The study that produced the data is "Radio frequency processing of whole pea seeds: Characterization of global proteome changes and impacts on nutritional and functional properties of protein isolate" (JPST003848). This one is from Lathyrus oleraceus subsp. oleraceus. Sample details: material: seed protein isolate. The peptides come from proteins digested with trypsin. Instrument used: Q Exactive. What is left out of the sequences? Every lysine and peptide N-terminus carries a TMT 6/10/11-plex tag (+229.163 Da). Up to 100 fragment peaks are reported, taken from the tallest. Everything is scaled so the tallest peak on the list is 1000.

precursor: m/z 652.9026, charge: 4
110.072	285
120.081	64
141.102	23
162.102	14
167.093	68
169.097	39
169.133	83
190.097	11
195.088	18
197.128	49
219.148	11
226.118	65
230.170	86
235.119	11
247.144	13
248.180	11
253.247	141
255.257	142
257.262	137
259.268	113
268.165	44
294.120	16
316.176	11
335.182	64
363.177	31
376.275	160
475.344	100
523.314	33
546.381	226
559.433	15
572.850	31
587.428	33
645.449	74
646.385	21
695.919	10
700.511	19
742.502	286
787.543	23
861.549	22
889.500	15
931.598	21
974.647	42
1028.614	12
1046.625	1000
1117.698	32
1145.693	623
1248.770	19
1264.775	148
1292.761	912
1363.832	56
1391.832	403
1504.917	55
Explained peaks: 376.275: y1 +K, 475.344: y2 +V, 546.381: y3 +A, 645.449: y4 +V, 742.502: y5 +P, 587.428: b1 +K, 700.511: b2 +L, 787.543: b3 +S, 931.598: b5 +SG, 1046.625: b6 +D, 1145.693: b7 +V, 1292.761: b8 +F, 1391.832: b9 +V, 1504.917: b10 +I, 1028.614: b6-H2O, 559.433: a1, 1117.698: a7, 1363.832: a9, 141.102: PA-CO internal, 167.093: GH-CO internal, 169.097: PA internal, 169.133: PV-CO internal, 195.088: GH internal, 197.128: PV internal, 219.148: VF-CO internal, 226.118: PAG internal, 235.119: HP internal, 247.144: VF internal, 268.165: PVA internal, 363.177: PAGH internal, 110.072: immonium H, 120.081: immonium F, 230.170: cleaved tag
Assignment: KLSSGDVFVIPAGHPVAVK
ID confidence: 99%
Mods: only the fixed ones
Mass error: +3.5 ppm
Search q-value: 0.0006